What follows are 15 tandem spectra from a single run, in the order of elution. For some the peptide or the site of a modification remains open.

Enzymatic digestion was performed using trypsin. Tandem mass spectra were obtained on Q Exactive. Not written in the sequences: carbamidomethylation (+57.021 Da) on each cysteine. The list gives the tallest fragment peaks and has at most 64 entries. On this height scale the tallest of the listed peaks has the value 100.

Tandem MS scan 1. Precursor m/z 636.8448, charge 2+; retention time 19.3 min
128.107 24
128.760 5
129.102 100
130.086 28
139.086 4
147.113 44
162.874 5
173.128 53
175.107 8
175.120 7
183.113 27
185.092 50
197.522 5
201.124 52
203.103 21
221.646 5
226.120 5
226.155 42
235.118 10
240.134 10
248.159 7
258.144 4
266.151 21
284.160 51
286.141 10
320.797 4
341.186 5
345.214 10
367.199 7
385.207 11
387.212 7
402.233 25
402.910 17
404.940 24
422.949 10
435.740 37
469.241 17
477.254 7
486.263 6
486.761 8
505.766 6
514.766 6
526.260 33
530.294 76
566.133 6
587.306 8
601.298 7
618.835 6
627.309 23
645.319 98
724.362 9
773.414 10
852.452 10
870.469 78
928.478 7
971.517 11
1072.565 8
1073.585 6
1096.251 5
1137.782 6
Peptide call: VTTTPKN[Deamidated]GAGPTK
Certainty: 99%
Fragment ions:
y1-H2O 129.102
y7 645.319
y9 870.469
y6 530.294
a2 173.128
b2 201.124
b3-H2O 284.160
internal TT-H2O 185.092
y1 147.113
internal PK 226.155
y9^2+ 435.740
internal PKN[Deamidated]GAG 526.260
y1-NH3 130.086
b2-H2O 183.113
y4 402.233
y7-H2O 627.309
internal TT 203.103
internal PKN[Deamidated]GA 469.241
b4-H2O 385.207
y10 971.517
y9-H2O 852.452
y3 345.214
y8 773.414
internal TT-CO 175.107
y11 1072.565
y12^2+ 587.306
y8^2+ 387.212
y10-H2O^2+ 477.254
y2 248.159
b10 928.478
y10^2+ 486.263
internal AGP 226.120

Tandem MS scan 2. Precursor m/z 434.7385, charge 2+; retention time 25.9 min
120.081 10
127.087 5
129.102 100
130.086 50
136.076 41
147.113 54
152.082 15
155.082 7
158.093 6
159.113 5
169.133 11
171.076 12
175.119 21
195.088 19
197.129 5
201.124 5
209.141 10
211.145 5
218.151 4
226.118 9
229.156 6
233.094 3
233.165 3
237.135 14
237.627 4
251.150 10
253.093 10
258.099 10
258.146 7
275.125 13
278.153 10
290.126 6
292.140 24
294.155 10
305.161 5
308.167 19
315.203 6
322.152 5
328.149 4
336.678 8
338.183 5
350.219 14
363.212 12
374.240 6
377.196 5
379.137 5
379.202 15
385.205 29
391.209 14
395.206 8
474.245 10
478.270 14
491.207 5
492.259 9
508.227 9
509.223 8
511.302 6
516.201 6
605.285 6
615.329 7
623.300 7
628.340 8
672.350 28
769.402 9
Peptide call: VPGHVTMK
Certainty: 99%
Fragment ions:
y1-H2O 129.102
y1 147.113
y1-NH3 130.086
y7^2+ 385.205
y6 672.350
internal PGH 292.140
y5^2+ 308.167
y3 379.202
y4 478.270
b4 391.209
a4 363.212
a2 169.133
y2 278.153
internal GHV 294.155
internal PGHVT 492.259
y7 769.402
internal GHVT 395.206
y6^2+ 336.678
y5 615.329
internal PGHVTM 623.300
internal HVT 338.183
b2 197.129

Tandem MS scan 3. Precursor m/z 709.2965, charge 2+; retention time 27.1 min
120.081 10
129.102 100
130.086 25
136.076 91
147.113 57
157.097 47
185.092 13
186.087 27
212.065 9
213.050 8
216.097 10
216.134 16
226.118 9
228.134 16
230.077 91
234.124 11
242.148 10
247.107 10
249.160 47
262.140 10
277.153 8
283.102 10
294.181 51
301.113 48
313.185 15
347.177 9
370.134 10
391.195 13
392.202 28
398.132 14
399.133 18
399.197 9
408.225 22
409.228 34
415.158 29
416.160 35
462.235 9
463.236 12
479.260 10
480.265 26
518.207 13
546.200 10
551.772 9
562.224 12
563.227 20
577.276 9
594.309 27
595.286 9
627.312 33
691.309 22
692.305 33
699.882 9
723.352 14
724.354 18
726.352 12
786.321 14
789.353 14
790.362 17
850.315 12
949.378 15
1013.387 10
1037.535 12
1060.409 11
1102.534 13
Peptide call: YLQYGSM[Oxidation]CHN[Deamidated]K
Certainty: 70%
Fragment ions:
y1-H2O 129.102
imm. Y 136.076
y1 147.113
a2 249.160
y1-NH3 130.086
y8-CH4SO 949.378
y7-CH4SO 786.321
y9-H2O^2+ 562.224
y7 850.315
y2 262.140
y8 1013.387
y3 399.197
internal LQYG 462.235
b2 277.153

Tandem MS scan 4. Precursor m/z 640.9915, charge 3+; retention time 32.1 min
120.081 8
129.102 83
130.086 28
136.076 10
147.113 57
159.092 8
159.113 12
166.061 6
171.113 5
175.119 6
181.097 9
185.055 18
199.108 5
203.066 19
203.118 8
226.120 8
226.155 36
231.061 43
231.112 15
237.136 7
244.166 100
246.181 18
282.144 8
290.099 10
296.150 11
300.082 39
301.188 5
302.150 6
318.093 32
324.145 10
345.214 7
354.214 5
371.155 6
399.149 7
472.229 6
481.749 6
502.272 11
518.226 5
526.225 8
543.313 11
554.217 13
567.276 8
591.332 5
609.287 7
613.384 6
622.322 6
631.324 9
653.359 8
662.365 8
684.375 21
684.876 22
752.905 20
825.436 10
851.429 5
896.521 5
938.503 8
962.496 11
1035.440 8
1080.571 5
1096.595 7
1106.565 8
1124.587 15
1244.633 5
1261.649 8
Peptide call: DN[Deamidated]SVHWERPQKPTTPK
Certainty: 98%
Fragment ions:
y2 244.166
y1-H2O 129.102
y1 147.113
b2 231.061
b3-H2O 300.082
y2-H2O 226.155
b3 318.093
y1-NH3 130.086
y11^2+ iso1 684.876
y11^2+ 684.375
y12^2+ 752.905
a2 203.066
b5 554.217
internal HW-CO 296.150
y5 543.313
internal HW 324.145
a3 290.099
internal PT-H2O 181.097
a5 526.225
internal PQ 226.120
internal PQKPTT 653.359
imm. W 159.092
y3 345.214
internal HWER 609.287
b4-H2O 399.149
internal VH 237.136
internal WER 472.229
y10^2+ 591.332
internal PT 199.108
internal PQK 354.214
y8 896.521
internal PT-CO 171.113

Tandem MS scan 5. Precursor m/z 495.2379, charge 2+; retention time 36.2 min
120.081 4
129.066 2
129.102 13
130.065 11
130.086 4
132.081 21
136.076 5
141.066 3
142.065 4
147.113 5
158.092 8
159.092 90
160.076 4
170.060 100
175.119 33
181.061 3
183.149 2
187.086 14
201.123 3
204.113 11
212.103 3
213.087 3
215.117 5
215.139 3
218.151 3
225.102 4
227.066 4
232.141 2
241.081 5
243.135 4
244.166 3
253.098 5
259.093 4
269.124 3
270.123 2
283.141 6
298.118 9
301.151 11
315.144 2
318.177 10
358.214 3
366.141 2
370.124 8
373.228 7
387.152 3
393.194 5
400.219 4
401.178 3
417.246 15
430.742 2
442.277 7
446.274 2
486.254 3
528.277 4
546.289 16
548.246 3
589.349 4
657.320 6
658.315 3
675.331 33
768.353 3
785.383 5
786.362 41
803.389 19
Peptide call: WQEEVE[Methyl]R
Certainty: 90%
Fragment ions:
imm. W 159.092
y6-NH3 786.362
y1 175.119
y5 675.331
y6 803.389
y4 546.289
y3 417.246
y2-NH3 301.151
y2 318.177
b2-NH3 298.118
y1-NH3 158.092
y5-H2O 657.320
internal EE-H2O 241.081
y6-H2O 785.383
y6-H2O^2+ 393.194
internal EE 259.093
internal VE[Methyl] 243.135
y3-NH3 400.219
y4-H2O 528.277
internal QEE 387.152
internal VE[Methyl]-CO 215.139
b2 315.144

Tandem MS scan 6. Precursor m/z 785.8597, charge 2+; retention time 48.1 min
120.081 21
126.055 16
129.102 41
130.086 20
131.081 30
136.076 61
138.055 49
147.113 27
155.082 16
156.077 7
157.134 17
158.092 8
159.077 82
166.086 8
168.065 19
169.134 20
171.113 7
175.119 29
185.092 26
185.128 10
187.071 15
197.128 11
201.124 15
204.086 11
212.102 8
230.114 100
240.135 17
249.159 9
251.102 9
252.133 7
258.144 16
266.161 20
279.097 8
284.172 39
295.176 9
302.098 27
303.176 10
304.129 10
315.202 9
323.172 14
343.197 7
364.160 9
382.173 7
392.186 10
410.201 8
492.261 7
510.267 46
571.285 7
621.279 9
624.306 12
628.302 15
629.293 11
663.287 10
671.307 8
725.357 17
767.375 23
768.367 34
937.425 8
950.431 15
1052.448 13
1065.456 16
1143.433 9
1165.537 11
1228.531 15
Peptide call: SAALYDYYNPEHK
Certainty: 99%
Fragment ions:
b3 230.114
b2 159.077
imm. Y 136.076
y4 510.267
y1-H2O 129.102
y2 284.172
a2 131.081
y1 147.113
y1-NH3 130.086
y2-H2O 266.161
internal AL-CO 157.134
y8 1065.456
y7 950.431
y9 1228.531
y5 624.306
internal AL 185.128
b6 621.279
internal YD-CO 251.102
a4 315.202
internal PEH 364.160
y10^2+ 671.307
b3-H2O 212.102
internal YD 279.097
b4 343.197
y4-H2O 492.261

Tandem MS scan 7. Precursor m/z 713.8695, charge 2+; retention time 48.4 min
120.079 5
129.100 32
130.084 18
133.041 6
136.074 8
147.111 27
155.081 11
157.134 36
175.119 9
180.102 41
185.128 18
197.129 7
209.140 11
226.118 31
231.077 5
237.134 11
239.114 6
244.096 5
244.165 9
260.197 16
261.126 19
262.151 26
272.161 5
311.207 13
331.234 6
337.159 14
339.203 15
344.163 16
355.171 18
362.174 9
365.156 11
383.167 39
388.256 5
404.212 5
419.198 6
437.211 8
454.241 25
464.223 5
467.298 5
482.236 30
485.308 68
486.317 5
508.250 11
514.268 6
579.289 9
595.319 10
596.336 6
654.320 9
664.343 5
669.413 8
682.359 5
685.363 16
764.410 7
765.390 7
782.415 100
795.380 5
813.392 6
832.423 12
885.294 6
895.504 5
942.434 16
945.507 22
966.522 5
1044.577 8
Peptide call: SGTHVLSMEPGALK
Certainty: 99%
Fragment ions:
y5 485.308
b4 383.167
internal PGA 226.118
b5 482.236
y1 147.111
a5 454.241
y9 945.507
a4 355.171
y1-NH3 130.084
b9 942.434
y2 260.197
internal PGAL 339.203
y8 832.423
b4-H2O 365.156
b6 595.319
y10 1044.577
y6-H2O 596.336
b8 813.392
y3 331.234
y4 388.256
b7-H2O 664.343
b8-H2O 795.380
b5-H2O 464.223

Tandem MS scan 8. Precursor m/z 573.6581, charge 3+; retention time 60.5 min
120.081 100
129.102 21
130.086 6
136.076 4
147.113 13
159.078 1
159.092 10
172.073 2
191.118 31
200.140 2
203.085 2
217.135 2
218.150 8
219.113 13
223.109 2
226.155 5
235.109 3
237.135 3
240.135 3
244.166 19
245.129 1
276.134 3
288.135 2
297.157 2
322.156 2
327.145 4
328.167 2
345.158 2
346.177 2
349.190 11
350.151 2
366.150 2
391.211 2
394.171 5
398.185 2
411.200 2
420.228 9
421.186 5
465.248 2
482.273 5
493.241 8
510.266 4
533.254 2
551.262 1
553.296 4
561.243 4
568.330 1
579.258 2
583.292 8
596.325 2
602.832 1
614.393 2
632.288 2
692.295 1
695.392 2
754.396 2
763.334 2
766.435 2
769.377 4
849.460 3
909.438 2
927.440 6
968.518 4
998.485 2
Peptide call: KE[Dehydrated]GNVPFTLHVATVPK
Certainty: 90%
Fragment ions:
imm. F 120.081
y1-H2O 129.102
y2 244.166
y1 147.113
b5-NH3 493.241
y1-NH3 130.086
b4-NH3 394.171
y2-H2O 226.155
a5 482.273
b10^2+ 553.296
b9 968.518
b5 510.266
b2 240.135
internal HV 237.135
internal PFTLHV 695.392
internal PFTLH 596.325
b4 411.200
b3 297.157
internal GN 172.073
y6 614.393
internal PF-CO 217.135
internal PFT-H2O 328.167
b2-NH3 223.109
b7 754.396
internal PFT 346.177
b11^2+ 602.832
internal PF 245.129

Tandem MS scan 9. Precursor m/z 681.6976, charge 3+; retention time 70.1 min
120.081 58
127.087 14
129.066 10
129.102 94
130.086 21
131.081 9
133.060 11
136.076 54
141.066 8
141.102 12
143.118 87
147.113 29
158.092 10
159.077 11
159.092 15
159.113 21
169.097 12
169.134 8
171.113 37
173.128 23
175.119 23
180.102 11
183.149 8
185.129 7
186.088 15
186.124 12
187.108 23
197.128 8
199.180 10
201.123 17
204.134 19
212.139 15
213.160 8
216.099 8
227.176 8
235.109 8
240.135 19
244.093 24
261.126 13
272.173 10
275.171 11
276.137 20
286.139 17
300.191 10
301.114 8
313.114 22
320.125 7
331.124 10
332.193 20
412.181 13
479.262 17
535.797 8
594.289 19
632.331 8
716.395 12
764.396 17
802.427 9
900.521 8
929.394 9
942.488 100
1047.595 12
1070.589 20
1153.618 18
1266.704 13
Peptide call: AVDQSVLLM[Oxidation]KPETE[Methyl]LSPR
Certainty: 35%
Fragment ions:
y8 942.488
a2 143.118
b2 171.113
y1 175.119
internal DQS-H2O 313.114
y9 1070.589
y10-CH4SO 1153.618
b3 286.139
y11-CH4SO 1266.704
y6 716.395
y1-NH3 158.092
internal DQS 331.124
y2 272.173
internal SVL 300.191
y9^2+ 535.797

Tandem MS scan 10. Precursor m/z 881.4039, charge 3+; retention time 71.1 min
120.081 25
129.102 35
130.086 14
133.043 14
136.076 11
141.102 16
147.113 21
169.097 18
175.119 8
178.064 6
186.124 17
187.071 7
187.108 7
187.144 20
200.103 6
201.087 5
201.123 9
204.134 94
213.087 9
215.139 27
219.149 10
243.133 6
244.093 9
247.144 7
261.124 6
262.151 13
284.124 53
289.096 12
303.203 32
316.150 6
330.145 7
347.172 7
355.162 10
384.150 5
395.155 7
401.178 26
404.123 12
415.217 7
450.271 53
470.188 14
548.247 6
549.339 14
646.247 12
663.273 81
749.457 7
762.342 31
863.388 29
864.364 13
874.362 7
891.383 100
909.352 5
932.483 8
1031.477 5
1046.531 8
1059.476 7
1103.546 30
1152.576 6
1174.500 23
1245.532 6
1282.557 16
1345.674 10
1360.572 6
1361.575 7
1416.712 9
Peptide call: REDFDVEPADADGACQDSLVFVGK via the M+2 peak
Certainty: 99%
Fragment ions:
b7 891.383
y2 204.134
b5 663.273
internal PAD 284.124
y4 450.271
y1-H2O 129.102
y3 303.203
b6 762.342
a7 863.388
b3 401.178
imm. F 120.081
b10 1174.500
y1 147.113
internal PA 169.097
y2-H2O 186.124
internal PA-CO 141.102
y1-NH3 130.086
imm. C(cam) 133.043
internal PADAD 470.188
y5 549.339
internal CQ 289.096
b5-NH3 646.247
internal CQD 404.123
internal PADA 355.162
internal VF-CO 219.149
internal SL 201.123
internal QD 244.093
internal AD 187.071
y7 749.457
b7-NH3 874.362
y2-NH3 187.108
internal DSLV 415.217
internal VF 247.144
b9 1059.476
b12 iso1 1361.575
b4 548.247
b12 1360.572
y10 1152.576
b11 1245.532
internal DSL 316.150
a9 1031.477
b3-NH3 384.150

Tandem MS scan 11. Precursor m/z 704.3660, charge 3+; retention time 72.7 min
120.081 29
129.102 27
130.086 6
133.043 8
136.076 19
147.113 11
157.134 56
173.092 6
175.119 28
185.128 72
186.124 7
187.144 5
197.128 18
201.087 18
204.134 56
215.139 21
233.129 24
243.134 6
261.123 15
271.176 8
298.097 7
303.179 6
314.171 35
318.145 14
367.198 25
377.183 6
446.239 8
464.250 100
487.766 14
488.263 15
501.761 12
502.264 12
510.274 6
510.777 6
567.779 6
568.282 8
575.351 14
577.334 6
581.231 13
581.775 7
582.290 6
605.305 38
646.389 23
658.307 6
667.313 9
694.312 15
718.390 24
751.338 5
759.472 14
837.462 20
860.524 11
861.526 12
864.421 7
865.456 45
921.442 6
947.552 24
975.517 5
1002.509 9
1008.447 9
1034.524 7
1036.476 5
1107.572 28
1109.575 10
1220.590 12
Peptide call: LGRYDLFHCSTLASTVLR via the M+2 peak
Certainty: 90%
Fragment ions:
b7 865.456
b5 605.305
imm. F 120.081
y1 175.119
y9 947.552
b6 718.390
y6 646.389
a7 837.462
imm. Y 136.076
y7 759.472
y5 575.351
b8^2+ iso1 502.264
b8^2+ 501.761
y8 iso1 861.526
y8 860.524
b8 1002.509
imm. C(cam) 133.043
y2-NH3 271.176
b9^2+ 581.775

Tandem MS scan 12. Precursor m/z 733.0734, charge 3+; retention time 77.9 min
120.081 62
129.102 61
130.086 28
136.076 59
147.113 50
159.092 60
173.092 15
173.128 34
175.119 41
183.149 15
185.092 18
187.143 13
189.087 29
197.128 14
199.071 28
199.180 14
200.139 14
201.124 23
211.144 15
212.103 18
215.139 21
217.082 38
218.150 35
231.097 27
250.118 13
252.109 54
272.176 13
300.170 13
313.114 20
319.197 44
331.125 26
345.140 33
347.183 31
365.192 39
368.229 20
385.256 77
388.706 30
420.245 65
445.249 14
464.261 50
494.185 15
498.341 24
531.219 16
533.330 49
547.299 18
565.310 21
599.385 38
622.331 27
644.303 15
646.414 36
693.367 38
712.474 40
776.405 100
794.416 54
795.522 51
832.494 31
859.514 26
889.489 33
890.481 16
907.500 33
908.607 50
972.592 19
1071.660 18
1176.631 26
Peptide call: HNLVTGATLISEQWLLTTAK via the M+1 peak
Certainty: 99%
Fragment ions:
b8-H2O 776.405
y4 420.245
y1-H2O 129.102
imm. W 159.092
b8 794.416
b2 252.109
b4 464.261
y1 147.113
y5 533.330
y3 319.197
b3 365.192
internal SE 217.082
b7 693.367
y6 646.414
y2 218.150
internal SEQ 345.140
b9 907.500
b9-H2O 889.489
y7 832.494
b7^2+ 347.183
b8-H2O^2+ 388.706
internal SE-CO 189.087
y1-NH3 130.086
internal SE-H2O 199.071
b6 622.331
y10 1176.631
y2-NH3 201.124
internal TL 215.139
b5 565.310
b5-H2O 547.299
internal SEQW 531.219
b9-NH3 890.481
internal AT 173.092
y2-H2O 200.139
b9-H2O^2+ 445.249
internal TL-H2O 197.128
internal WL-CO 272.176
internal TL-CO 187.143
internal WL 300.170

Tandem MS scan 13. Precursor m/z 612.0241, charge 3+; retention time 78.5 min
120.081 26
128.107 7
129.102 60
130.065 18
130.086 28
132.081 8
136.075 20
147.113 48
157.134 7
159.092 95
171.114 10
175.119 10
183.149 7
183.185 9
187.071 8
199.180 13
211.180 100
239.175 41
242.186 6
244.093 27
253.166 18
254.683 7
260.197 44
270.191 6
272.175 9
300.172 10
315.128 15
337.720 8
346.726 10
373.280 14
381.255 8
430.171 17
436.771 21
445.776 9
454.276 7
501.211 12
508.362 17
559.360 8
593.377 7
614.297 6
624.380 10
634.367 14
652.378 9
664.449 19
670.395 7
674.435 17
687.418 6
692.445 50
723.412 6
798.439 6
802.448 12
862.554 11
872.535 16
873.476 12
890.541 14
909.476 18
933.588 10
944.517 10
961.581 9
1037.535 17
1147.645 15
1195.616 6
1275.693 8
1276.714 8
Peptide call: [Delta:H(2)C(2)]-VLLRPSPTAADQWILK
Certainty: 85%
Fragment ions:
a2 211.180
imm. W 159.092
y1-H2O 129.102
b6 692.445
y1 147.113
y2 260.197
b2 239.175
y1-NH3 130.086
internal DQ 244.093
b8-H2O^2+ 436.771
a6 664.449
internal DQW 430.171
b4 508.362
b6-H2O 674.435
b8-H2O 872.535
b11 1147.645
internal ADQ 315.128
y3 373.280
b8 890.541
internal ADQW 501.211
y7 873.476
y6 802.448
a8 862.554
y8 944.517
internal WI 300.172
b6^2+ 346.726
a9 933.588
internal WI-CO 272.175
b9 961.581
b8^2+ 445.776
internal AD 187.071
y4 559.360
b6-H2O^2+ 337.720
b12 1275.693
y5-NH3 670.395
b4^2+ 254.683
internal LRPS 454.276
y2-H2O 242.186
y14^2+ 798.439
internal LR 270.191
y5 687.418

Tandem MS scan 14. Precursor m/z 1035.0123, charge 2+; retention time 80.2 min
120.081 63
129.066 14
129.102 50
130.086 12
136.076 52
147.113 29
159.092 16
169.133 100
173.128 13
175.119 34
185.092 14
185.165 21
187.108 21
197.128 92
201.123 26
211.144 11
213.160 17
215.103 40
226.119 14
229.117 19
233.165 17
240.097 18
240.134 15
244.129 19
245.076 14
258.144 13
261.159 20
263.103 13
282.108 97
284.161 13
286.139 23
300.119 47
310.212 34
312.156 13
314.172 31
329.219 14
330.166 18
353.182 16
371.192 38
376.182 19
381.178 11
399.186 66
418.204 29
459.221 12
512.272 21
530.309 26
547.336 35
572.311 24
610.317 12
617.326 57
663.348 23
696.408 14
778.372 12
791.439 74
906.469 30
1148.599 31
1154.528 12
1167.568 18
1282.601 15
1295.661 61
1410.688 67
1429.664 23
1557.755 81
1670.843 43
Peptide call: DSPVLFDFIEDTE[Methyl]PFRK
Certainty: 90%
Fragment ions:
internal PV-CO 169.133
b3-H2O 282.108
internal PV 197.128
y12 1557.755
y6 791.439
y11 1410.688
b4 399.186
imm. F 120.081
y10 1295.661
y1-H2O 129.102
b3 300.119
y13 1670.843
a4 371.192
y4 547.336
internal PVL 310.212
y9 1148.599
y7 906.469
y1 147.113
y4-NH3 530.309
internal PVLFD 572.311
internal VL-CO 185.165
b5 512.272
internal LF 261.159
internal LF-CO 233.165
internal VL 213.160
internal ED 245.076
internal SP 185.092
internal FD 263.103
internal SPV 284.161
y1-NH3 130.086
b4-H2O 381.178

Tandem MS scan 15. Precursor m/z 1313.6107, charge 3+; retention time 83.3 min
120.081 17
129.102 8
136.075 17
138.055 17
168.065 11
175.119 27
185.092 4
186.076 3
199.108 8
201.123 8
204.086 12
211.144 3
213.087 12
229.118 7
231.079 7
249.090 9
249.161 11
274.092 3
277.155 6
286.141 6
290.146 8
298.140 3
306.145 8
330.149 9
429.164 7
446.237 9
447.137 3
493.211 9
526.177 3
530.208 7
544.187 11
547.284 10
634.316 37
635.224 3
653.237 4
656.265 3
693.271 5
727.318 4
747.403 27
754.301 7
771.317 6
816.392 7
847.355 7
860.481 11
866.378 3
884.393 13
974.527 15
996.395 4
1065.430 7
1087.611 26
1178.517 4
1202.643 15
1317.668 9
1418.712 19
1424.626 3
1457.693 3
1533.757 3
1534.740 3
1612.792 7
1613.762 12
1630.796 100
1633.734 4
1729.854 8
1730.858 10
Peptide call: YLGDEDATMSILDISMM[Oxidation]TGFVPDTDDLNLLSTGVDR via the M+2 peak
Certainty: 50%
Lower-ranked matches: YLGDEDATMSILDISM[Oxidation]MTGFVPDTDDLNLLSTGVDR via the M+2 peak (45%)
Fragment ions, assuming the first:
y15 1630.796
y6 634.316
y1 175.119
y7 747.403
y10 1087.611
y13 1418.712
imm. Y 136.075
imm. F 120.081
y9 974.527
y11 1202.643
internal PD 213.087
y15-NH3 1613.762
a2 249.161
internal PDTDD 544.187
y8 860.481
y16 iso1 1730.858
y5 547.284
y12 1317.668
y4 446.237
internal M[Oxidation]T 249.090
internal TGF 306.145
y2 290.146
internal SI 201.123
y16 1729.854
b10-H2O 1065.430
y15-H2O 1612.792
b8-H2O 847.355
internal LD 229.118
internal PDTD 429.164
internal M[Oxidation]T-H2O 231.079
b2 277.155
internal LGD 286.141
b6 693.271
internal PD-CO 185.092
b9 996.395
b13 1424.626
internal DTDD 447.137